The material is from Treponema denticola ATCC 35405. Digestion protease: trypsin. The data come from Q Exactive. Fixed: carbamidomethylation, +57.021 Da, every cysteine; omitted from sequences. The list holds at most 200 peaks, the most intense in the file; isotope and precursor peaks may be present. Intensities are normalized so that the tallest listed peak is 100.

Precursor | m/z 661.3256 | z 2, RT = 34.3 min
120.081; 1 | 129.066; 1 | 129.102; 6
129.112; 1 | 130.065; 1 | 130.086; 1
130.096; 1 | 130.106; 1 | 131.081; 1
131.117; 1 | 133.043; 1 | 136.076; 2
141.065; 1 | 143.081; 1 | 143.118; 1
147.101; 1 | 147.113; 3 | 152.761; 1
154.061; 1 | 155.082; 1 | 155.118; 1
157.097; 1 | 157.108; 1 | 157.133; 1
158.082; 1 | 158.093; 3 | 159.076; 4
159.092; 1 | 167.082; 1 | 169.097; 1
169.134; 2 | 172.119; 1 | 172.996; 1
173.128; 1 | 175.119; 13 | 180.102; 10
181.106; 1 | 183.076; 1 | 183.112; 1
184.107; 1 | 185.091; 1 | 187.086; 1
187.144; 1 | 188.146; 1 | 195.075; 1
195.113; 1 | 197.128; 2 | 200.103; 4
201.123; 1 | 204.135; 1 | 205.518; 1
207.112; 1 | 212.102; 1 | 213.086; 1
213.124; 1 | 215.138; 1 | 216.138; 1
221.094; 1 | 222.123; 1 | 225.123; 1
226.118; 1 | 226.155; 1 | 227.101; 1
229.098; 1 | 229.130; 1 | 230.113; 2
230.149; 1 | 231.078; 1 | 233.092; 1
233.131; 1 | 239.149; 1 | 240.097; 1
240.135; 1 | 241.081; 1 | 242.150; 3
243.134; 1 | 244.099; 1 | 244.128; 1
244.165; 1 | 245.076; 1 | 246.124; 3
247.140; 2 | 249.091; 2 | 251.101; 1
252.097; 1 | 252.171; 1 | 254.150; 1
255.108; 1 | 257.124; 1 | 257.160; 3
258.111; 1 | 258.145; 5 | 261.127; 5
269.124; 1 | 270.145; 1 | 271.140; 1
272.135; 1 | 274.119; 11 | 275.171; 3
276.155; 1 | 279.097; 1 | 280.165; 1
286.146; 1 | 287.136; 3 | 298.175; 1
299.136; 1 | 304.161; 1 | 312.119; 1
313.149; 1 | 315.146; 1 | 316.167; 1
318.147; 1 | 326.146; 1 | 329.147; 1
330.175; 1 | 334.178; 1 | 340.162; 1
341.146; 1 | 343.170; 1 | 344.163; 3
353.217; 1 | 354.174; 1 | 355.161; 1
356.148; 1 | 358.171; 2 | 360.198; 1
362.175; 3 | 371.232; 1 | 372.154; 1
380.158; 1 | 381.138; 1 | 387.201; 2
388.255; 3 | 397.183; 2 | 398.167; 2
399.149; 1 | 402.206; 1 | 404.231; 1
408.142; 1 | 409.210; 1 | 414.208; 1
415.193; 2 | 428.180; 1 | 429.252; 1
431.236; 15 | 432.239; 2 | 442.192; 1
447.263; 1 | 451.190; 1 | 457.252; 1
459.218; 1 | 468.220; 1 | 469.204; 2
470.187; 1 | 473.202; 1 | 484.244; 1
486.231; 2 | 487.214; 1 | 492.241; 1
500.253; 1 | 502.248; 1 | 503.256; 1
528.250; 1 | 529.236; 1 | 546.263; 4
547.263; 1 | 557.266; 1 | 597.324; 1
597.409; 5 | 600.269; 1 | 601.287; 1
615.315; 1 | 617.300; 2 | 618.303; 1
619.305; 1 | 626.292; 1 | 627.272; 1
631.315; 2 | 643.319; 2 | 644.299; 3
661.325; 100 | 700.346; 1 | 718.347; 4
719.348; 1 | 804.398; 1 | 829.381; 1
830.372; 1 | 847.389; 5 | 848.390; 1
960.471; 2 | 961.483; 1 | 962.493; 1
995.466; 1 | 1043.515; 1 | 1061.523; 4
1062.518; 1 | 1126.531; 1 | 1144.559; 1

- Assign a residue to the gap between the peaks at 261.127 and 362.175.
  It works out to 101.048, which fits threonine (T) (residue mass 101.048).

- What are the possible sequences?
  IM[+15.9949]TIETADAANR 99%

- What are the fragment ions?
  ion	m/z
immonium R	129.112
y(1)-H2O	157.108
y(1)-NH3	158.093
y(1)	175.119
b(2)-CH4SO	197.128
a(2)	233.131
internal AAN	257.124
internal ADA	258.111
b(2)	261.127
y(2)-NH3	272.135
b(3)-CH4SO	298.175
internal ADAA	329.147
a(3)	334.178
y(3)-NH3	343.170
b(3)-H2O	344.163
y(3)	360.198
b(3)	362.175
internal DAAN	372.154
y(4)-NH3	414.208
y(8)-H2O^2	415.193
y(4)	431.236
y(4) iso1	432.239
b(4)-H2O	457.252
y(5)-H2O	528.250
y(5)-NH3	529.236
y(5)	546.263
y(5) iso1	547.263
y(6)-NH3	600.269
y(6)	617.300
y(6) iso1	618.303
parent^2	661.325
y(7)	718.347
y(7) iso1	719.348
y(8)-H2O	829.381
y(8)-NH3	830.372
y(8)	847.389
y(8) iso1	848.390
y(9)	960.471
y(10)-H2O	1043.515
y(10)	1061.523
y(10) iso1	1062.518
y(11)-CH4SO	1144.559